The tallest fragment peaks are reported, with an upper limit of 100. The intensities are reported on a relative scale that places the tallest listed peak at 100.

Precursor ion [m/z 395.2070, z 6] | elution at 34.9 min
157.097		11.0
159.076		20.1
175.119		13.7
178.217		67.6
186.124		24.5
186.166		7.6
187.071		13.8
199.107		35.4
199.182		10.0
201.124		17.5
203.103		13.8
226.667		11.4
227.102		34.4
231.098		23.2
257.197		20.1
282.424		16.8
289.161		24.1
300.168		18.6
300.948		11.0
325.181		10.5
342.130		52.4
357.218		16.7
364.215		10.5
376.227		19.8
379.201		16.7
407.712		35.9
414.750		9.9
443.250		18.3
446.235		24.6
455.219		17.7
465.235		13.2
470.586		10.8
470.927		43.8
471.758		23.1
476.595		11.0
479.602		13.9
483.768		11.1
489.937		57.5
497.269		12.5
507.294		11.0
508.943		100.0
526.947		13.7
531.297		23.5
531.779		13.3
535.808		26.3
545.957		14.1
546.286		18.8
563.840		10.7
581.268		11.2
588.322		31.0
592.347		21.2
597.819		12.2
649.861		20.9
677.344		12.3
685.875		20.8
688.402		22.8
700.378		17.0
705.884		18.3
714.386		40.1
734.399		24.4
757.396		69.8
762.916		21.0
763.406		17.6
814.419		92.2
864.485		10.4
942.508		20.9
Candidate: VGKNEQGEPEDLKKPEGK(gg)NR
Match probability: 99%
Modifications: a diglycine remnant of ubiquitin on K18 | Elemental formula: C98H164N32O36 | Calculated mass: 2365.1986 Da | Explained intensity: 41% | Bond coverage: 12 of 19 | Order not shown by the fragments: V1-G2, K3-E8, P15-E16
Peak annotations: 157.10: b2 | 175.12: y1 | 257.20: a3 | 289.16: y2 | 300.17: internal GKN | 342.13: internal PED | 407.71: y6(2+) | 471.76: y7(2+) | 476.60: y11(3+) | 508.94: y12(3+) | 531.30: y3 | 535.81: y8(2+) | 588.32: y4 | 592.35: y9(2+) | 649.86: y10(2+) | 705.88: y11-17(2+) | 714.39: y11(2+) | 762.92: y12(2+) | 814.42: y6 | 942.51: y7

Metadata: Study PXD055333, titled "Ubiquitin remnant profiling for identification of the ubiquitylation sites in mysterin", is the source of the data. The sample under study is from Homo sapiens. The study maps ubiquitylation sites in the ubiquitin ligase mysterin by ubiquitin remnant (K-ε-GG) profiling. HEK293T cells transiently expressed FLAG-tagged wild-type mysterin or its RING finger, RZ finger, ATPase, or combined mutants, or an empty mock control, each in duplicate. Recorded for this sample: strain: HEK293T; material: cells; genotype: mysterin wild type overexpression; extract: K-ε-GG ubiquitin remnant peptide enrichment. Cleavage enzyme: trypsin. The peptide ions were fragmented by HCD; the mass spectrometer was Orbitrap Fusion Lumos.